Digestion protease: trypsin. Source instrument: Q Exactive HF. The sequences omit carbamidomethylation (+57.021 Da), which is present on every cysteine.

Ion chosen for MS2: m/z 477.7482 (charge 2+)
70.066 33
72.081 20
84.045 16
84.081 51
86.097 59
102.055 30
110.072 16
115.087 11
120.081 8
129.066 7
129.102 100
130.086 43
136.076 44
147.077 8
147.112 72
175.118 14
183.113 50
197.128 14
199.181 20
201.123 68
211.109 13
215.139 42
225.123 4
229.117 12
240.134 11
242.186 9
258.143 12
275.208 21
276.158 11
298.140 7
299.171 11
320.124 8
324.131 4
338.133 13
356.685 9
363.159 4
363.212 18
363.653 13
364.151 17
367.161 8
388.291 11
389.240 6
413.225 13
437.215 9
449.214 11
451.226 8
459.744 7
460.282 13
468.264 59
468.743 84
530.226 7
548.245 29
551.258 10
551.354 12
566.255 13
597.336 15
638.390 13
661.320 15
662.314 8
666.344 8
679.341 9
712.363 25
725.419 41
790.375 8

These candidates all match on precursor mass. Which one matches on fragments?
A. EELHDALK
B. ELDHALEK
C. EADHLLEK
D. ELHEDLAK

Answer: B (ELDHALEK). The counts of b and y ions that match are 2 for A, 11 for B, 6 for C and 4 for D.

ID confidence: confident, 99%
Marked peaks: immonium E-18 at 84.045 | immonium K-17 at 84.081 | immonium L/I at 86.097 | a1 at 102.055 | immonium H at 110.072 | y1-18 at 129.102 | y1-17 at 130.086 | y1 at 147.112 | a2 at 215.139 | b2-18 at 225.123 | y2-18 at 258.143 | y2 at 276.158 | y5^2 at 299.171 | int DHA at 324.131 | y6^2 at 356.685 | y3 at 389.240 | y7^2 at 413.225 | int LDHA at 437.215 | y4 at 460.282 | p-18^2 at 468.743 | b5-18 at 548.245 | b5 at 566.255 | y5 at 597.336 | b6 at 679.341 | y6 at 712.363 | b7-18 at 790.375
Further peaks fit a co-eluting peptide: EVSSYIKK (2+), giving b2 at 229.117 | y2 at 275.208 | y3 at 388.291 | y4 at 551.354 | y5 at 638.390 | y6 at 725.419